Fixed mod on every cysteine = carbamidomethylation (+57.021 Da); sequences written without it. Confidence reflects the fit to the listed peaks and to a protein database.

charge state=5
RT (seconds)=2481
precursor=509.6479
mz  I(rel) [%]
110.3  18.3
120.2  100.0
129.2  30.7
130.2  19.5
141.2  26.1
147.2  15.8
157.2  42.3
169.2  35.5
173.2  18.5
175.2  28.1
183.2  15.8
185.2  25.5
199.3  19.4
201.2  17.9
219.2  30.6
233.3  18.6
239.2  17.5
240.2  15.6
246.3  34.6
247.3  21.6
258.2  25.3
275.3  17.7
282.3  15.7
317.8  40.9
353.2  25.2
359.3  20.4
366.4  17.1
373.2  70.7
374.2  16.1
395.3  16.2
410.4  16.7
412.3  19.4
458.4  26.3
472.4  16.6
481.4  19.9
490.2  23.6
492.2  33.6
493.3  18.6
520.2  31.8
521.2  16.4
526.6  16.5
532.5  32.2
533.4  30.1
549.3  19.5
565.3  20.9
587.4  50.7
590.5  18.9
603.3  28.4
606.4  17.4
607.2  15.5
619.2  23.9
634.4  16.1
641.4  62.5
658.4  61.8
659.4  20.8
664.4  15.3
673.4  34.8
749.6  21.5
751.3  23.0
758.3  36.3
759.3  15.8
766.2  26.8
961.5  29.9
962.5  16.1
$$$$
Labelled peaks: y1 +K = 147.2, y2 +Q = 275.3, y3 +H = 412.3, y4 +H = 549.3, y5 +D = 664.4, y6 +S = 751.3, y8 +PL = 961.5, y8²⁺ = 481.4, y13²⁺ = 749.6, y14³⁺ +P = 532.5, b5 = 619.2, b6 +F = 766.2, y2-NH3 = 258.2, a2 = 219.2, imm. F = 120.2, y8 isotope = 962.5
Best candidate: M[Oxidation]VPCDFIAPAITHNPLSDHHQK (very strong, 99%)
Explained intensity: 26%
Protein: Glucose-6-phosphate isomerase (pgi, P0A6T2)
Location: 398-419
Organism: Escherichia coli
Observed mass: 2543.203 Da
Order not fixed by the main ion series: M1-D5, I7-A8, A10-N14, P15-L16

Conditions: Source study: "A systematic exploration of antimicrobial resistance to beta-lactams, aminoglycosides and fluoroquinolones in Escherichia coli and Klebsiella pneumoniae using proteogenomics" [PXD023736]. Sample from Escherichia coli. Sample details: material: cell pellet; medium: Mueller-Hinton II broth; time: overnight culture. Protease for the digest: trypsin. Precursors were fragmented using HCD; instrument: Orbitrap Fusion Lumos. Fragment tolerance: 0.5 m/z.